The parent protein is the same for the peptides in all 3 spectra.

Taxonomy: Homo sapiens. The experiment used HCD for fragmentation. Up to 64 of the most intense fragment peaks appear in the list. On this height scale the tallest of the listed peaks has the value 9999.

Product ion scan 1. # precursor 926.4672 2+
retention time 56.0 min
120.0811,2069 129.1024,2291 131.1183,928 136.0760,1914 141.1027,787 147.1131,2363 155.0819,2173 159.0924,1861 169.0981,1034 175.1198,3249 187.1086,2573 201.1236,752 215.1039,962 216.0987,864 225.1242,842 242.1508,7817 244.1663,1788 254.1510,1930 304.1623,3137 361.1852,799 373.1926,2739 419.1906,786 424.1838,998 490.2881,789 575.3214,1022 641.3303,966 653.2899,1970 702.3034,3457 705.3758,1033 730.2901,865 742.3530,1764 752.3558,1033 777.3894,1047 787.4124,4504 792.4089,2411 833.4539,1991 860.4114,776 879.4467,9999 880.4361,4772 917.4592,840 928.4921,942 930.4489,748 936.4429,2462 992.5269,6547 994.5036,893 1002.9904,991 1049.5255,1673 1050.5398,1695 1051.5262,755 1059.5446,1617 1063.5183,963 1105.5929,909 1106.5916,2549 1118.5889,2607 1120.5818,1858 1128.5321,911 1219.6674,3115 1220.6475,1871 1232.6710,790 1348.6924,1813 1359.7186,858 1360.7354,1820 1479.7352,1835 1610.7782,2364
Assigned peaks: y1 147.1131, y4 490.2881, y6 705.3758, y7 792.4089, y8 879.4467, y9 992.5269, y10 1105.5929, y11 1219.6674, y12 1348.6924, y13 1479.7352, y14 1610.7782, b2 242.1508, b3 373.1926, b7 860.4114, y1-H2O 129.1024, b2-NH3 225.1242, b6-NH3 730.2901, precursor-H2O^2 917.4592
Candidates, best first: {"LQMMENLISSSQETIK": "99%"}

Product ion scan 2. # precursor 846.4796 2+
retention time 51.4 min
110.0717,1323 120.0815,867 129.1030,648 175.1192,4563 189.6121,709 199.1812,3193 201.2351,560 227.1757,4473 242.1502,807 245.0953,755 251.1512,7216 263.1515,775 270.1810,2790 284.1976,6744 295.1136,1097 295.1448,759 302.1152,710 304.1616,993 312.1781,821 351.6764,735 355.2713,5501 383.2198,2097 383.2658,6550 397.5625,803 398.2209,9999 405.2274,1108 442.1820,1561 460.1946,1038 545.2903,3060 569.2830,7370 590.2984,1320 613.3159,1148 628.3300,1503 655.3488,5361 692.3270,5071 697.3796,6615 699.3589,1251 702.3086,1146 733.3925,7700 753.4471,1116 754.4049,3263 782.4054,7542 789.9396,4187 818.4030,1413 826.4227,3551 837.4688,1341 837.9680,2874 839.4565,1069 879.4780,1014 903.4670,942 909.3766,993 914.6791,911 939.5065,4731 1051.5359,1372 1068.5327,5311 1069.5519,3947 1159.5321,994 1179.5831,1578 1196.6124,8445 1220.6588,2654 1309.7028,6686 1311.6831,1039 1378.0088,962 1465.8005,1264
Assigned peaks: y1 175.1192, y2 312.1781, y3 383.2198, y5 569.2830, y6 697.3796, y7 826.4227, y8 939.5065, y9 1068.5327, y10 1196.6124, y11 1309.7028, y11^2 655.3488, y13 1465.8005, y13^2 733.3925, y14^2 789.9396, b2 227.1757, b3 284.1976, b4 383.2658, b7 753.4471, y9-NH3 1051.5359, y10-NH3 1179.5831, y10-NH3^2 590.2984, a2 199.1812, a4 355.2713, precursor-H2O^2 837.4688, precursor-NH3^2 837.9680, IQ internal 242.1502, LGV internal 270.1810, Imm-H 110.0717
Candidates, best first: {"LLGVIQELEKGEAHR": "99%"}

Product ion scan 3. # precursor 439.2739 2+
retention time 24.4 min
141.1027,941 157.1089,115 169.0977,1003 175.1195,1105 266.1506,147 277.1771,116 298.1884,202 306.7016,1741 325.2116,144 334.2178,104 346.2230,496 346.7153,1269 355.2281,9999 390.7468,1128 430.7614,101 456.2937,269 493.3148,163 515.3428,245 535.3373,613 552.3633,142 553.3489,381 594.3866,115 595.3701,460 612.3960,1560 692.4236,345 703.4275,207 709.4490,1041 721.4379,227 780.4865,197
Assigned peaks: y1 175.1195, y4 515.3428, y5 612.3960, y5^2 306.7016, y6 709.4490, y6^2 355.2281, y7 780.4865, y7^2 390.7468, b2 169.0977, b3 266.1506, b7 703.4275, y1-H2O 157.1089, y5-NH3 595.3701, y5-NH3^2 298.1884, y6-NH3 692.4236, y6-NH3^2 346.7153, a2 141.1027, precursor-NH3^2 430.7614, PPALR internal 535.3373
Candidates, best first: {"PAPPALRR": "99%"}

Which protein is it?
Inhibitory synaptic factor 2A (INSYN2A, Q6ZSG2).

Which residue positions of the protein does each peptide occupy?
PAPPALRR (240-247), LQMMENLISSSQETIK (362-377), LLGVIQELEKGEAHR (379-393).

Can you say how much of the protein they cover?
The peptides include 39 of the 479 residues of the protein (8%).